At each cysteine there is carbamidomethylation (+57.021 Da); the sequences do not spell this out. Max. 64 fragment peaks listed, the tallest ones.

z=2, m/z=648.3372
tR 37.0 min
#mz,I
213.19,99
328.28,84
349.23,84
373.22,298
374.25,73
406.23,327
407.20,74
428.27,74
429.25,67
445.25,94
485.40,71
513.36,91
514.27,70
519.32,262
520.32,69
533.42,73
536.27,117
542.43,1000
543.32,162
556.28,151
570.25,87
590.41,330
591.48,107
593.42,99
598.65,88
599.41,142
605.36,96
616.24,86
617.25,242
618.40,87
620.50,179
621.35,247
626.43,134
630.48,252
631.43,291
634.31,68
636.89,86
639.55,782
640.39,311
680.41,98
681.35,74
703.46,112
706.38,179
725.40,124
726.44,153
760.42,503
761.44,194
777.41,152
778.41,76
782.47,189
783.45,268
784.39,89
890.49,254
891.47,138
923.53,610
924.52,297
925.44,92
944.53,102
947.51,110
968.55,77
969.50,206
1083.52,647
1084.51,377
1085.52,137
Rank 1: VLCYGIALGSDK, probability 0.99
Elemental formula: C57H94N14O18S; Error: +0.6 ppm; Share of listed intensity explained: 60%; Cleavages seen: 8 of 11; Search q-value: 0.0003
Ions assigned: b2 at 213.19; y3 at 349.23; b3 at 373.22; b3 M+1 at 374.25; y4 at 406.23; y4 M+1 at 407.20; y5 at 519.32; y5 M+1 at 520.32; y10-H2O++ at 533.42; b4 at 536.27; y10++ at 542.43; y6 at 590.41; y6 M+1 at 591.48; b5 at 593.42; prec-H2O++ at 639.55; y7 at 703.46; b6 at 706.38; y8 at 760.42; y8 M+1 at 761.44; b7 at 777.41; b7 M+1 at 778.41; b8 at 890.49; b8 M+1 at 891.47; y9 at 923.53; y9 M+1 at 924.52; b9 at 947.51; y10 at 1083.52; y10 M+1 at 1084.51

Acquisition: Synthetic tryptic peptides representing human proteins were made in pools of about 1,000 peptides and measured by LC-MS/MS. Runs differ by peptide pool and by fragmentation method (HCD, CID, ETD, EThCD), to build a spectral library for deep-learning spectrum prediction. Instrument and fragmentation method: Orbitrap Fusion ETD, CID. Expect fragment mass errors of up to 0.5 m/z. Sample: chemically synthesised peptides.